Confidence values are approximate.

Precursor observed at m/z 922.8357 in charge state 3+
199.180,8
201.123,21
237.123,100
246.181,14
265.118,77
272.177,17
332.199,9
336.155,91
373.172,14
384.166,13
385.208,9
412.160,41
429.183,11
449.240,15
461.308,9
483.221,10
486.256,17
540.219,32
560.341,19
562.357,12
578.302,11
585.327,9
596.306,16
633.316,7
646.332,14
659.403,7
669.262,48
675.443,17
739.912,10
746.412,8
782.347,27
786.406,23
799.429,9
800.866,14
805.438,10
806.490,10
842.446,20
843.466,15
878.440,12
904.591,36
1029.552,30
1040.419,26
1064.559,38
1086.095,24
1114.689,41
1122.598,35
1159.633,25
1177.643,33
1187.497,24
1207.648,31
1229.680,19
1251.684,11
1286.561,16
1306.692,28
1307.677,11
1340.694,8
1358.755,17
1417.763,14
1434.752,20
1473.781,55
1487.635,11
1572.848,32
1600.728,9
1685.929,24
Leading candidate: TYALFIGDTVLVDEDGPATILTSVKK
Estimated confidence: 98%
Modifications: none
Chemical formula: C126H204N28O41
Calculated mass: 2765.4739 Da
Backbone bonds with an ion: 13 of 25
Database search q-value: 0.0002
Neutral mass: 2765.485 Da
Stretches of unproven order: T1-Y2, G7-V10, E14-D15, G16-I20, S23-K26
Fragment matches: a2 at 237.123, b3 at 336.155, b2 at 265.118, y14 at 1473.781, y11 at 1114.689, y15 at 1572.848, y23-NH3^2 at 1207.648, y20^2 at 1029.552, y22^2 at 1159.633, y16 at 1685.929, y21^2 at 1086.095, int(TV) at 201.123, y13 at 1358.755, y6 at 675.443, b5 at 596.306, b4 at 449.240, y16^2 at 843.466, int(GDTV) at 373.172, y5 at 562.357, y24^2 at 1251.684, b5-H2O at 578.302, int(ALF) at 332.199, y4 at 461.308

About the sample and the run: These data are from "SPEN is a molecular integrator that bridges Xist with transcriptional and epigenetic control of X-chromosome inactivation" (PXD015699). Sample source (organism): Mus musculus. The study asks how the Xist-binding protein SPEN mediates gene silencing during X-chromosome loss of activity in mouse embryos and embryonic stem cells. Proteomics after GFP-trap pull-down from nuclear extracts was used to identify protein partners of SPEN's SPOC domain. The sample: material: nuclear extract; extract: GFP-trap immunoprecipitate. Proteins were cut into peptides with trypsin. Tandem mass spectra were obtained on Q Exactive HF-X by means of HCD fragmentation.